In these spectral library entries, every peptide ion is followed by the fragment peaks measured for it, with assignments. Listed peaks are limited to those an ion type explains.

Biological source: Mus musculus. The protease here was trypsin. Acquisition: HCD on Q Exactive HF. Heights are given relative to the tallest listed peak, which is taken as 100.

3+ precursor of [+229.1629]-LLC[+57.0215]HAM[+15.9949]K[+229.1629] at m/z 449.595
1) 133.043(22) immonium C(cam)
2) 230.171(100) intact tag
3) 315.259(18) a1
4) 343.254(65) b1
5) 376.276(39) y1
6) 377.218(9) b4 2+
7) 428.344(13) a2
8) 456.339(78) b2
9) 459.313(61) y2-CH4SO
10) 523.312(6) y2
11) 530.350(56) y3-CH4SO
12) 588.375(32) a3
13) 594.349(2) y3
14) 616.370(77) b3
15) 667.410(9) y4-CH4SO
16) 725.431(2) a4
17) 753.429(5) b4
Confidence: near certain

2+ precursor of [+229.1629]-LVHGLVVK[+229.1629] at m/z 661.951
1) 195.088(9) internal-HG
2) 209.140(1) internal-VH-CO
3) 230.170(100) intact tag
4) 237.135(5) internal-VH
5) 294.156(4) internal-VHG
6) 308.172(6) internal-HGL
7) 315.259(28) a1
8) 343.254(58) b1
9) 376.275(24) y1
10) 407.240(10) internal-VHGL
11) 414.328(8) a2
12) 442.322(25) b2
13) 475.344(15) y2
14) 551.387(6) a3
15) 574.412(12) y3
16) 579.382(7) b3
17) 636.404(11) b4
18) 687.496(5) y4
19) 721.491(5) a5
20) 744.518(20) y5
21) 749.486(9) b5
22) 848.556(6) b6
23) 881.578(9) y6
24) 947.625(2) b7
25) 980.643(5) y7
Confidence: near certain